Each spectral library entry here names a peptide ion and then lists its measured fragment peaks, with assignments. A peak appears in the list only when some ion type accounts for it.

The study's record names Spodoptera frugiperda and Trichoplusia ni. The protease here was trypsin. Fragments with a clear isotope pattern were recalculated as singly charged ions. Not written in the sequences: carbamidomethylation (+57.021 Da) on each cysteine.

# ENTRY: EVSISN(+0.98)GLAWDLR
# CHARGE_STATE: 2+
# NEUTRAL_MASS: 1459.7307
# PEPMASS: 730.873
158.092 [1069] = y1-NH3
159.113 [555] = int. VS-CO
171.113 [623] = int. GL
175.119 [3408] = y1
187.108 [805] = int. VS
201.123 [8066] = a2
211.108 [1896] = b2-H2O
229.118 [2469] = b2
288.157 [804] = a3
288.203 [8950] = y2
298.140 [5469] = b3-H2O
316.150 [2090] = b3
401.241 [566] = a4
403.234 [852] = y3
411.224 [1689] = b4-H2O
429.238 [510] = b4
589.309 [1212] = y4
660.346 [1906] = y5
773.432 [800] = y6
830.451 [6587] = y7
928.460 [634] = y8-NH3
945.477 [3789] = y8
1014.495 [1272] = y9-H2O
1032.510 [10000] = y9
1145.599 [793] = y10
1232.630 [2922] = y11
Confidence in the match: 99%

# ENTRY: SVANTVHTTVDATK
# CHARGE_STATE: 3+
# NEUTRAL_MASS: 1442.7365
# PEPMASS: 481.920
110.072 [3430] = imm(H)
129.103 [2498] = y1-H2O
130.087 [1566] = y1-NH3
143.118 [712] = int. VA-CO
147.113 [2188] = y1
158.092 [300] = int. AN-CO
159.113 [10000] = a2
169.097 [330] = b2-H2O
171.113 [603] = int. VA
186.087 [845] = int. AN
187.108 [1523] = b2
216.098 [366] = int. NT
239.115 [477] = int. HT
248.161 [660] = y2
269.125 [892] = int. ANT-H2O
287.135 [1025] = int. ANT
319.198 [740] = y3
634.341 [473] = y6
735.394 [884] = y7
854.437 [1099] = y8-H2O
872.448 [2173] = y8
1239.635 [331] = y12-H2O
1257.647 [352] = y12
Confidence in the match: 99%

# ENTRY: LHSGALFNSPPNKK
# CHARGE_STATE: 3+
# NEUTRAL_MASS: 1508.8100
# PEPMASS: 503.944
110.072 [9907] = imm(H)
120.081 [10000] = imm(F)
129.102 [7666] = y1-H2O
130.087 [2683] = y1-NH3
147.113 [3647] = y1
216.098 [1310] = int. SGA
223.155 [1166] = a2
251.151 [3518] = b2
275.209 [715] = y2
466.241 [2484] = b5
486.304 [2042] = y4
551.335 [629] = a6
561.314 [861] = b6-H2O
579.327 [2140] = b6
583.358 [5020] = y5
670.390 [1208] = y6
726.392 [892] = b7
784.429 [790] = y7
Confidence in the match: 99%